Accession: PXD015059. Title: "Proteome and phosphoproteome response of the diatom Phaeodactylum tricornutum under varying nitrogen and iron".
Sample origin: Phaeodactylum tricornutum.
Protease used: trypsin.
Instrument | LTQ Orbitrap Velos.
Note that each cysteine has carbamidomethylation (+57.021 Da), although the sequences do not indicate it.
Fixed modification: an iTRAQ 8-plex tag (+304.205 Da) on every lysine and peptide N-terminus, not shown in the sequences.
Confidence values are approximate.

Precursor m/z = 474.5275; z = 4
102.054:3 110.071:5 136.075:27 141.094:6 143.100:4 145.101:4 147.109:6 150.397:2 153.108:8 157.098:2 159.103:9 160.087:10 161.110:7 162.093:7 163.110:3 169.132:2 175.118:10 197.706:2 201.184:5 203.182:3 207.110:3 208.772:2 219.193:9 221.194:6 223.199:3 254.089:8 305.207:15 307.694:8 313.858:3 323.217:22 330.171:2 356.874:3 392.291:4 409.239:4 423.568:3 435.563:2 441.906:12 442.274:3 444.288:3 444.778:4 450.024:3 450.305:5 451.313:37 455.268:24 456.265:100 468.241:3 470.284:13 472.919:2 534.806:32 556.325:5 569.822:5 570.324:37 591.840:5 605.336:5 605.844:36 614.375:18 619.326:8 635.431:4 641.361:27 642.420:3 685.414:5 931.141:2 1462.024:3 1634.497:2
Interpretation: SKDEAAAYK
Probability correct: 0.99
PTMs: only the fixed ones | Elemental formula: C63[13C]21H139N20[15N]3O25 | Calculated mass: 1894.0928 Da | Share of listed intensity explained: 39% | From protein: 40S ribosomal protein S6 (PHATR_18559, B5Y4X4) | Location: 202-210 | Protein's organism: Phaeodactylum tricornutum | Neutral mass: 1894.081 Da
Labelled peaks: 102.054 = immonium E, 136.075 = immonium Y, 307.694 = y2^2+, 451.313 = y1, 470.284 = b3^2+, 534.806 = b4^2+, 570.324 = b5^2+, 605.844 = b6^2+, 614.375 = y2, 641.361 = b7^2+, 685.414 = y3